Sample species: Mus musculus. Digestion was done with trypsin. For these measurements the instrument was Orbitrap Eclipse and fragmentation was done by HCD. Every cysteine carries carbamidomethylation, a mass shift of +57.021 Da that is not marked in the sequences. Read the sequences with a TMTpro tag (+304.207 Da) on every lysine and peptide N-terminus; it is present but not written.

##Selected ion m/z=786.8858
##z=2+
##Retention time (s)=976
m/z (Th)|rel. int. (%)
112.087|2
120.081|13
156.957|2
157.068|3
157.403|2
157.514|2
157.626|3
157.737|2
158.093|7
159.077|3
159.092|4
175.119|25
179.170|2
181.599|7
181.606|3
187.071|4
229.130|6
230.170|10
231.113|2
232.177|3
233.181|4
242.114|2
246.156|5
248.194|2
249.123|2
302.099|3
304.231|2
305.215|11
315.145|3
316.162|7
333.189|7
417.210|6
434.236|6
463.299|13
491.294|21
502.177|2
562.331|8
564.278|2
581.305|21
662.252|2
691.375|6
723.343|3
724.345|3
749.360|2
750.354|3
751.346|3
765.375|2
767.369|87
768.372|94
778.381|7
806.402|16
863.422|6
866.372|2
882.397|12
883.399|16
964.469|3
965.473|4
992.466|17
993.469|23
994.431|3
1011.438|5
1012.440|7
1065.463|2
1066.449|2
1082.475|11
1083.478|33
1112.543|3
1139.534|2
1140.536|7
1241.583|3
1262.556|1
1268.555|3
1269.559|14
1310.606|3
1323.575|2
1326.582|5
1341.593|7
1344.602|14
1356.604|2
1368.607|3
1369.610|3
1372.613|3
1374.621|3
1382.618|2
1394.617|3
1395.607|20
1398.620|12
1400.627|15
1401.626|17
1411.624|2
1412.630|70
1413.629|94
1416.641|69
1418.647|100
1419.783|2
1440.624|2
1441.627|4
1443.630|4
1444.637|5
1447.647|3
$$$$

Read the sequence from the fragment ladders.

Neutral mass 1571.757 Da (precursor m/z 786.8858, 2+).

y series read C-terminus first; origin at water plus a proton (19.018):
y1 175.119: +156.101 = R
y2 246.156: +71.037 = A
y3 333.189: +87.033 = S
y4 434.236: +101.047 = T
y5 581.305: +147.069 = F
y ion 767.369: +186.064 = a gap that fits W, or A + D, or E + G (order open)
y ion 882.397: +115.028 = D
y ion 1011.438: +129.041 = E
y ion 1082.475: +71.037 = A
Mass difference, last y ion to MH+: 490.29 = W with the terminal +304.21

b series | from N-terminus | start H+ (1.007):
b1 491.294: +490.287 = W with the terminal +304.21
b2 562.331: +71.037 = A
b3 691.375: +129.044 = E
b4 806.402: +115.027 = D
b5 863.422: +57.020 = G
b6 992.466: +129.044 = E
b7 1139.534: +147.068 = F

The peptide that matches is WAEDGEFTSAR, with a calculated mass of 1571.754 Da.

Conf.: firm
Annotated peaks: 767.369 is y7; 175.119 is y1; 581.305 is y5; 491.294 is b1; 992.466 is b6; 806.402 is b4; 463.299 is a1; 120.081 is immonium F; 882.397 is y8; 1082.475 is y10; 305.215 is whole tag; 562.331 is b2; 158.093 is y1-17; 316.162 is y3-17; 333.189 is y3; 863.422 is b5; 417.210 is y4-17; 691.375 is b3; 229.130 is y2-17; 434.236 is y4; 1011.438 is y9; 246.156 is y2; 159.092 is immonium W; 302.099 is int(EDG); 964.469 is a6; 564.278 is y5-17; 749.360 is y7-18; 1139.534 is b7; 112.087 is immonium R-17